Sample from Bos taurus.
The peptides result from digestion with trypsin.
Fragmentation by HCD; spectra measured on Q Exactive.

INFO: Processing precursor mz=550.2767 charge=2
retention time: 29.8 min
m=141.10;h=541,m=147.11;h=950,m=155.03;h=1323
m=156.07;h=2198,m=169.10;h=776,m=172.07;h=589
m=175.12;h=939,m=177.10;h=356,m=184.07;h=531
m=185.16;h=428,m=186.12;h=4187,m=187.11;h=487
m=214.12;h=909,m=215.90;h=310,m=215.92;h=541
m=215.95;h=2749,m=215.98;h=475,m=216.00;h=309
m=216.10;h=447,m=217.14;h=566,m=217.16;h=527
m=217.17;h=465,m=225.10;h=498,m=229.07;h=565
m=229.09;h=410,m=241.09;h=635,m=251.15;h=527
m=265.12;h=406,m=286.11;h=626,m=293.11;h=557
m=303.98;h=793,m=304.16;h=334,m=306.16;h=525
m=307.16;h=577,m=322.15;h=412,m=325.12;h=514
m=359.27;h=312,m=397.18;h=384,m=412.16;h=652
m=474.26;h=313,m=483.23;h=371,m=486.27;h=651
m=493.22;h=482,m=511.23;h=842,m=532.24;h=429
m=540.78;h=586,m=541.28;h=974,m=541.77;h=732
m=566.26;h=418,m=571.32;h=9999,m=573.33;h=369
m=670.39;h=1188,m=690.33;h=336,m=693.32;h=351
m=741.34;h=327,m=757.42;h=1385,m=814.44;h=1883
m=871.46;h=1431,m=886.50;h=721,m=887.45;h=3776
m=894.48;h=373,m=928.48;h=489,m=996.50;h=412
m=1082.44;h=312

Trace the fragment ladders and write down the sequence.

Given a precursor m/z of 550.2767 and a charge of 2+, the neutral mass equals 1098.539 Da.

The y series is read from the C-terminus and starts from water plus a proton (19.018):
y1 175.12: +156.10 = R
y2 304.16: +129.04 = E
y4 474.26: +170.10 = a gap, perhaps A + V, or G + L/I
y5 571.32: +97.06 = P
y6 670.39: +99.07 = V
y7 757.42: +87.03 = S
y8 814.44: +57.02 = G
y9 871.46: +57.02 = G
y10 928.48: +57.02 = G
Step from the last y ion to MH+: 171.07 = a gap, perhaps G + N

Starting from a proton (1.007), the b series reads from the N-terminus:
b? 172.07: +171.06 = a gap, perhaps G + N
b? 229.09: +57.02 = G
b? 286.11: +57.02 = G

The steps fix <171.06>GGGSVP<170.10>ER, where a mass stands for residues that they leave open.

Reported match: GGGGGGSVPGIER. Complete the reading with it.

- GGG: calculated 171.064, observed 171.06
- GI: calculated 170.106, observed 170.10
Its calculated mass is 1098.542 Da, and the precursor gives 1098.539.

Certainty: 0.99
Annotation:
175.12	y1+
304.16	y2+
474.26	y4+
571.32	y5+
670.39	y6+
757.42	y7+
814.44	y8+
871.46	y9+
928.48	y10+
172.07	b3+
229.09	b4+
286.11	b5+
325.12	b6-H2O+
412.16	b7-H2O+
511.23	b8-H2O+
541.28	precursor-H2O++